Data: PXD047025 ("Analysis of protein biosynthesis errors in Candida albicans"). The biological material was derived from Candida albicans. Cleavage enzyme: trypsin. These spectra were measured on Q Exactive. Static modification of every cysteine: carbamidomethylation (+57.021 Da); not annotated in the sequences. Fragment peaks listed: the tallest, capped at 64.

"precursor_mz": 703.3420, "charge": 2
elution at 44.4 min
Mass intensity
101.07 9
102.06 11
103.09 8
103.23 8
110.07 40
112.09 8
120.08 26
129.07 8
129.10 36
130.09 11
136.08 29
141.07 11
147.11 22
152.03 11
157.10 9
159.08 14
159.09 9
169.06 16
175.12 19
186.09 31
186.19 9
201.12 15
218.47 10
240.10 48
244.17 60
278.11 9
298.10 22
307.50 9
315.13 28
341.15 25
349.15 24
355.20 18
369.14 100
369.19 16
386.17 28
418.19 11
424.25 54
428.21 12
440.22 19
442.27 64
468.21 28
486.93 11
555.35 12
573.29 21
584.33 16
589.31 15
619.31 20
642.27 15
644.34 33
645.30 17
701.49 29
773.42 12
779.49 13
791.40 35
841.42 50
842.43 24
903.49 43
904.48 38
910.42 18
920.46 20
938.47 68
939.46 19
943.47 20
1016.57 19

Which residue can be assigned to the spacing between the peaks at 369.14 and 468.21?
The peaks are 99.07 apart, matching valine (V) with residue mass 99.07.

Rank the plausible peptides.
[Gln->pyro-Glu]-QQEVFFASTHTK (99%)

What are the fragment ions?
101.07 Q immonium; 102.06 E immonium; 110.07 H immonium; 120.08 F immonium; 129.10 y1-H2O; 130.09 y1-NH3; 147.11 y1; 240.10 b2; 341.15 a3; 369.14 b3; 440.22 a4; 468.21 b4; 573.29 y5; 644.34 y6; 791.40 y7; 920.46 y8-H2O; 938.47 y8

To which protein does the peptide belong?
Ribosome-associated protein STM1 (STM1, A0A1D8PK71), residues 188 to 199.

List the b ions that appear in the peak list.
b2, b3 and b4.

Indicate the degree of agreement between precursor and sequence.
Error in ppm: +1.5 (calculated m/z 703.3410).

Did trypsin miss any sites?
Missed sites: 0.